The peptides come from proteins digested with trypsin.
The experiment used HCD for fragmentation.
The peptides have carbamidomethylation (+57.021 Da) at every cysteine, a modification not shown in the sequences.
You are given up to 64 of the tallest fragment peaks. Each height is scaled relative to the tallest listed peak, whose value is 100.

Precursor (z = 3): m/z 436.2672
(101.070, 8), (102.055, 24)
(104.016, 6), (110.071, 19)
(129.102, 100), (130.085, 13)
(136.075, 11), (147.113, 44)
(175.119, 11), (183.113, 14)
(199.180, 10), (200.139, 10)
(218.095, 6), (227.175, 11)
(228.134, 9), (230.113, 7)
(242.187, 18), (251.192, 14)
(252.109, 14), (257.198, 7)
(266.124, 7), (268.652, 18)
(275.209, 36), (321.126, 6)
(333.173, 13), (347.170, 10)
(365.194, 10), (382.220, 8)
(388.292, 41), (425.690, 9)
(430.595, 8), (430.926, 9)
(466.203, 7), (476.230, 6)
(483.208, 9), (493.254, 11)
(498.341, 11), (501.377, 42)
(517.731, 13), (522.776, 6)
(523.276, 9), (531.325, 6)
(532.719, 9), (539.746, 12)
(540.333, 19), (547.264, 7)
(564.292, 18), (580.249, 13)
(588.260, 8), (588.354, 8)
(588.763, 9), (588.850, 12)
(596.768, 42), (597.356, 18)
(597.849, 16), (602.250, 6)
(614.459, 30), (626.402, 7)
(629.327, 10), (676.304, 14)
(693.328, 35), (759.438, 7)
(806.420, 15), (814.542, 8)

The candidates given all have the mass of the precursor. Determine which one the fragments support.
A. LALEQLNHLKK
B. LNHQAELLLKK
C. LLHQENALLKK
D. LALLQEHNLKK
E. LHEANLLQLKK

B
Tally of matched b and y ions: 4 for A, 16 for B, 8 for C, 4 for D and 4 for E.

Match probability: 99%
Identified fragments:
101.07 → immonium Q
102.06 → immonium E
110.07 → immonium H
129.10 → y1-H2O
130.09 → y1-NH3
147.11 → y1
199.18 → internal-LL-CO
200.14 → a2
227.18 → internal-LL
228.13 → b2
242.19 → internal-LK
251.19 → y4^2
252.11 → internal-NH
257.20 → y2-H2O
266.12 → internal-HQ
275.21 → y2
347.17 → b6^2
365.19 → b3
388.29 → y3
430.60 → precursor-NH3^3
430.93 → precursor-NH3^3 13C
466.20 → internal-HQAE
476.23 → b4-NH3
493.25 → b4
501.38 → y4
531.33 → y9-H2O^2
540.33 → y9^2
547.26 → b5-NH3
564.29 → b5
588.35 → y10-H2O^2
597.36 → y10^2
614.46 → y5
676.30 → b6-NH3
693.33 → b6
806.42 → b7
814.54 → y7